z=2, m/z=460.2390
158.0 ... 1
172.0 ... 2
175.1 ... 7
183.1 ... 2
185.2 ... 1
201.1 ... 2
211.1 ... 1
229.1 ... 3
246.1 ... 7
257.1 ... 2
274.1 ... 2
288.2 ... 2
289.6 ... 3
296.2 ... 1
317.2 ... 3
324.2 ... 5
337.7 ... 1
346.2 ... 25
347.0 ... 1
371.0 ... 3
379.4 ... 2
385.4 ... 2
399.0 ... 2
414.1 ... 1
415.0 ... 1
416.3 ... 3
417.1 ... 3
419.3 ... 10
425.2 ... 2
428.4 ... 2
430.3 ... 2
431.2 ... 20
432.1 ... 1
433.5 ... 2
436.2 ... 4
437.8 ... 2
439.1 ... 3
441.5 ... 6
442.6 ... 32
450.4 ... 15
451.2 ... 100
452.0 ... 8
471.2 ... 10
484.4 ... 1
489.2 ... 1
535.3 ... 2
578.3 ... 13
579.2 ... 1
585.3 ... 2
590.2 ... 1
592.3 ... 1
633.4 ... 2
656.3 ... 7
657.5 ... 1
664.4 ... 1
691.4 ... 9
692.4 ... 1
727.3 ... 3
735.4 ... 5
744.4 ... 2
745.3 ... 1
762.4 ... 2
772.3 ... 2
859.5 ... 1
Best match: EVLM(+15.99)NAAR
Probability correct: 99%
Modified residues: oxidation on M4 | Elemental formula: C37H66N12O13S | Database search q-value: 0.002 | Protein match: Ribulose bisphosphate carboxylase large chain (cbbL, A0A1E7YS71) | Stretches of unproven order: E1-V2
Peak identities:
451.2: prec-H2O(2+)
346.2: y6(2+)
431.2: y4
578.3: y5
471.2: b4-H2O
691.4: y6
452.0: prec-NH3(2+)
246.1: y2
656.3: b6-H2O
175.1: y1
324.2: b3-H2O
317.2: y3
727.3: b7-H2O
289.6: y5(2+)
585.3: b5-H2O
692.4: y6+i
579.2: y5+i
657.5: b6-H2O+i
432.1: y4+i

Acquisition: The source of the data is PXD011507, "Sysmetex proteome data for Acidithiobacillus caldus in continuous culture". The analysed material came from Acidithiobacillus caldus. Acetone-precipitated proteins dissolved in urea/thiourea, reduced with DTT, alkylated with iodoacetamide, digested with LysC then trypsin, desalted on STAGE tips; nano-LC with a 180 min gradient, Orbitrap MS/MS, positive mode, data-dependent acquisition. Conditions of this sample: strain: DSM 8584; genome: GCF_000175575.2; setting: axenic continuous culture, 38 °C; medium: Mackintosh basal salt medium with 5 mM potassium tetrathionate, pH 2.0. Proteins were cut into peptides with trypsin. The mass spectrometer used was LTQ Orbitrap Elite, with CID as the fragmentation method. Fragment m/z values are accurate only to about 0.5.